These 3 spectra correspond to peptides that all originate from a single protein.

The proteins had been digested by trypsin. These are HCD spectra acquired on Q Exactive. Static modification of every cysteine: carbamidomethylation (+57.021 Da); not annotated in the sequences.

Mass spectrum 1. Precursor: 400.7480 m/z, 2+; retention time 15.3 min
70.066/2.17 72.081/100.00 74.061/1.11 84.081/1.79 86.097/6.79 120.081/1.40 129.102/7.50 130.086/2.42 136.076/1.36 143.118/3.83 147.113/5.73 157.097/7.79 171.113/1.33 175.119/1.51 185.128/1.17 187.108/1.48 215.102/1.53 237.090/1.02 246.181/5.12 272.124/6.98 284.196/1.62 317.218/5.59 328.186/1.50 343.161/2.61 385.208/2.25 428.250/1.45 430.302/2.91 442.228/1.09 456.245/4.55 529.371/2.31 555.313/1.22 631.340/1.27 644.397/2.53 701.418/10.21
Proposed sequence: VGDVIAVK
Match confidence: firm
Not ruled out: none in contention
Peak identities: 72.081 Imm-V, 84.081 Imm-K-NH3, 86.097 Imm-L/I, 129.102 a2, 130.086 y1-NH3, 143.118 internal AV-CO, 147.113 y1, 157.097 b2, 171.113 internal AV, 185.128 internal IA, 187.108 internal DV-CO, 215.102 internal DV, 246.181 y2, 272.124 b3, 284.196 internal VIA, 317.218 y3, 328.186 internal DVI, 385.208 internal GDVI, 430.302 y4, 529.371 y5, 555.313 b6, 644.397 y6, 701.418 y7

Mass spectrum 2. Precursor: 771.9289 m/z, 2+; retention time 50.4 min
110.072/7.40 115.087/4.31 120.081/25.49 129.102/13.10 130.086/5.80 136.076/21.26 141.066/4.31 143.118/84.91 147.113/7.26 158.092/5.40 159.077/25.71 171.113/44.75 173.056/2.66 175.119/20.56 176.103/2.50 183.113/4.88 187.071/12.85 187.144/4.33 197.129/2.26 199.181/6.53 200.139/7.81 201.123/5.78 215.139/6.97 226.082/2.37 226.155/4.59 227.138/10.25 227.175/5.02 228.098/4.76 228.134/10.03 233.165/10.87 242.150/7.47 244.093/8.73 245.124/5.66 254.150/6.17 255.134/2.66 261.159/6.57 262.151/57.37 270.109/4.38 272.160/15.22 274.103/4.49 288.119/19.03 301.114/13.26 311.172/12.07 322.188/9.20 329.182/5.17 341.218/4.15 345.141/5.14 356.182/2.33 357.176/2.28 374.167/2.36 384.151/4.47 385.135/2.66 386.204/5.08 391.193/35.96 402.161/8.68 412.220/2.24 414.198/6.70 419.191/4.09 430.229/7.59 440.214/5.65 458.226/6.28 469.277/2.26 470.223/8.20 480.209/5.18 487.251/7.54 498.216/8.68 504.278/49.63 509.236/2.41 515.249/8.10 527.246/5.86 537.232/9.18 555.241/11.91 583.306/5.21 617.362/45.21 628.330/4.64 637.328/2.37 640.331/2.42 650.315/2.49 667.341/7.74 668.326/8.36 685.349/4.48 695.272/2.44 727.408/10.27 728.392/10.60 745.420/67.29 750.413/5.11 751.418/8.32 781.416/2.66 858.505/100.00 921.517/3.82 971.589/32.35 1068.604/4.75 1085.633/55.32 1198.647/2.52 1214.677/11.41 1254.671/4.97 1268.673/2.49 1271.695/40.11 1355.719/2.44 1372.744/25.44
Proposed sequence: GITGENLLQILESR
Match confidence: firm
Not ruled out: none in contention
Peak identities: 141.066 internal TG-H2O, 143.118 a2, 158.092 y1-NH3, 159.077 internal TG, 171.113 b2, 175.119 y1, 187.071 internal GE, 187.144 internal IT-CO, 197.129 internal IT-H2O, 199.181 internal LL-CO, 200.139 internal NL-CO, 215.139 internal IT, 226.082 internal EN-H2O, 227.175 internal LL, 228.134 internal NL, 242.150 internal LQ, 244.093 internal EN, 245.124 y2-NH3, 254.150 b3-H2O, 262.151 y2, 270.109 internal TGE-H2O, 272.160 b3, 288.119 internal TGE, 301.114 internal GEN, 311.172 b4-H2O, 329.182 b4, 341.218 internal NLL, 357.176 internal ENL, 374.167 y3-NH3, 391.193 y3, 402.161 internal TGEN, 414.198 internal GENL, 430.229 a5, 440.214 b5-H2O, 458.226 b5, 469.277 internal NLLQ, 487.251 y4-NH3, 504.278 y4, 555.241 b6-NH3, 617.362 y5, 667.341 b7-H2O, 668.326 b7-NH3, 685.349 b7, 727.408 y6-H2O, 728.392 y6-NH3, 745.420 y6, 781.416 b8-NH3, 858.505 y7, 971.589 y8, 1068.604 y9-NH3, 1085.633 y9, 1214.677 y10, 1254.671 y11-NH3, 1271.695 y11, 1355.719 y12-NH3, 1372.744 y12

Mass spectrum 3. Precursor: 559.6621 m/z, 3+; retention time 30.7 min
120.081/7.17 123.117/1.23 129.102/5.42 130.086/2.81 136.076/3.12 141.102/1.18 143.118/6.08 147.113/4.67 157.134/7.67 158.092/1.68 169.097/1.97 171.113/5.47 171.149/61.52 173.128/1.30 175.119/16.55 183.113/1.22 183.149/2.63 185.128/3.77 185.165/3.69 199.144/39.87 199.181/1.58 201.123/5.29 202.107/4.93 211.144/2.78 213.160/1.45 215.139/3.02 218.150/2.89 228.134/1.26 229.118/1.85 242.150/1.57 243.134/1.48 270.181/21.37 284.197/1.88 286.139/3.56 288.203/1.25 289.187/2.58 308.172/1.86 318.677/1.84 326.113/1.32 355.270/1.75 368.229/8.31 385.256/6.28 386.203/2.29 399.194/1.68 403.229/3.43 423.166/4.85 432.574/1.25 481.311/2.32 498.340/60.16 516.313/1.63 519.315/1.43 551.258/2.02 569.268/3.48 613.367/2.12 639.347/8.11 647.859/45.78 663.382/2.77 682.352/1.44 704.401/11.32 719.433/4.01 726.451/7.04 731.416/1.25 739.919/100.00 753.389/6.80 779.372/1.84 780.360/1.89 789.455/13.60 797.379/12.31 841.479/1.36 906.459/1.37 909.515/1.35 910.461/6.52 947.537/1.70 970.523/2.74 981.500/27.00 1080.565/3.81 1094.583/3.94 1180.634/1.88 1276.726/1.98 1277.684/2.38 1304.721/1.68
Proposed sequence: VVALPAREDIDLPIR
Match confidence: firm
Not ruled out: none in contention
Peak identities: 141.102 internal PA-CO, 143.118 internal VA-CO, 157.134 internal AL-CO, 158.092 y1-NH3, 169.097 internal PA, 171.113 internal VA, 171.149 a2, 175.119 y1, 183.149 internal LP-CO, 185.128 internal AL, 199.144 b2, 201.123 internal DI-CO, 211.144 internal LP, 229.118 internal DI, 270.181 b3, 284.197 internal VAL, 288.203 y2, 368.229 y3-NH3, 385.256 y3, 481.311 y4-NH3, 498.340 y4, 569.268 internal PARED, 613.367 y5, 639.347 y11-NH3^2+, 647.859 y11^2+, 682.352 internal PAREDI, 704.401 y12^2+, 726.451 y6, 739.919 y13^2+, 789.455 y14^2+, 841.479 y7, 970.523 y8, 1180.634 y10-NH3, 1277.684 y11-NH3

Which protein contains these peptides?
Small ribosomal subunit protein uS4 (rpsD, A3DJK0, Acetivibrio thermocellus).

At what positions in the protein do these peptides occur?
GITGENLLQILESR (86-99), VGDVIAVK (141-148), VVALPAREDIDLPIR (184-198).

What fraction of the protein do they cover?
37 of 208 amino acid residues (18%).